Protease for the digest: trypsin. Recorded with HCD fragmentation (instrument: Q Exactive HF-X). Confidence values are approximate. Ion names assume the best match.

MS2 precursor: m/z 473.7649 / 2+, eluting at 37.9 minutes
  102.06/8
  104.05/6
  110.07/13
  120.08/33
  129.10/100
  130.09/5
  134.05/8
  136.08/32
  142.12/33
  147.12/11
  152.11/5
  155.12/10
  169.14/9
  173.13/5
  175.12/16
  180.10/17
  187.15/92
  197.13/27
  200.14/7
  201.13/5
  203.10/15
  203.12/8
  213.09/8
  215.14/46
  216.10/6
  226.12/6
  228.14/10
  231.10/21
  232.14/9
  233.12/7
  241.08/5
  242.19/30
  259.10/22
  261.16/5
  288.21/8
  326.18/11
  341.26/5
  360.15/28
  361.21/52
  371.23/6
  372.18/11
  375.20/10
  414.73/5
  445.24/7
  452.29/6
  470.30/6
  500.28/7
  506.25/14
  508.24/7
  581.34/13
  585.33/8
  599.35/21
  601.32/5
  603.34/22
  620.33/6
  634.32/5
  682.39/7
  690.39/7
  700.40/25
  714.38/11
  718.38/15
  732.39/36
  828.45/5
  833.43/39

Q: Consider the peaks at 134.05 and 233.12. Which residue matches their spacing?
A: The gap amounts to 99.07; the matching residue is valine (V) at residue mass 99.07.

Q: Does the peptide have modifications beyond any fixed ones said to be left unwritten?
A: No, there is none to report.

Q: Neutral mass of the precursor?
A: 945.515 Da. Working: subtract the proton mass 1.00728 from the m/z, then multiply by 2.

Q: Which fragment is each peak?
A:
| m/z | ion |
|---|---|
| 134.05 | y1 +D |
| 233.12 | y2 +V |
| 361.21 | y3 +K |
| 603.34 | y5 +EI |
| 732.39 | y6 +E |
| 833.43 | y7 +T |
| 215.14 | b2 +IT |
| 585.33 | y5-H2O |
| 714.38 | y6-H2O |
| 197.13 | b2-H2O |
| 326.18 | b3-H2O |
| 187.15 | a2 |
| 341.26 | IKV internal |
| 360.15 | TEE internal |
| 371.23 | EIK internal |
| 372.18 | EEI internal |
| 470.30 | EIKV internal |
| 500.28 | EEIK internal |
| 102.06 | imm E |

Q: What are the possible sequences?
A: ITEEIKVD, probability 0.99